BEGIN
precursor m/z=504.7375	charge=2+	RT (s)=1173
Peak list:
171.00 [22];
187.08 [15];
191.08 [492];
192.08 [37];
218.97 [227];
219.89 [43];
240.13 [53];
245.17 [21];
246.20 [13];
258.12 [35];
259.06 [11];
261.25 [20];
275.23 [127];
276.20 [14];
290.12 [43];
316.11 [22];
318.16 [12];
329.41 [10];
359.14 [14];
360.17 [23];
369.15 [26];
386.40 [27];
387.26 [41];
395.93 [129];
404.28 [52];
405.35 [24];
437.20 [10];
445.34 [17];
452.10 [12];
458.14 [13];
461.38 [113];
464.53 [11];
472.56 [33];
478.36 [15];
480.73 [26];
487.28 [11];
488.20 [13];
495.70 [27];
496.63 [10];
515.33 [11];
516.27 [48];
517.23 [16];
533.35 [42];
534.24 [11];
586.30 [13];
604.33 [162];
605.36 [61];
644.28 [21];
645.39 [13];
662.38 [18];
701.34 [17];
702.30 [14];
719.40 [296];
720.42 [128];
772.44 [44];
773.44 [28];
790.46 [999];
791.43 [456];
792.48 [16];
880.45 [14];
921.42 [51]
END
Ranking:
1) SMADAEEKK - 99%
Share of listed intensity explained: 80%
Bond coverage: 7 of 8
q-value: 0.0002
Peak identities:
a2 191.08
b2 218.97
y2 275.23
b3 290.12
y6++ 360.17
y7++ 395.93
y3 404.28
y8++ 461.38
y4-NH3 516.27
y4-NH3 M+1 517.23
y4 533.35
y4 M+1 534.24
y5 604.33
y6 719.40
y6 M+1 720.42
y7-H2O 772.44
y7 790.46
y7 M+1 791.43
y8 921.42

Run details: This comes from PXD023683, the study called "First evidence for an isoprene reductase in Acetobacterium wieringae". Proteins were subjected to digestion with trypsin. Measured on Orbitrap Fusion Lumos (HCD). Fragment tolerance: 0.5 m/z.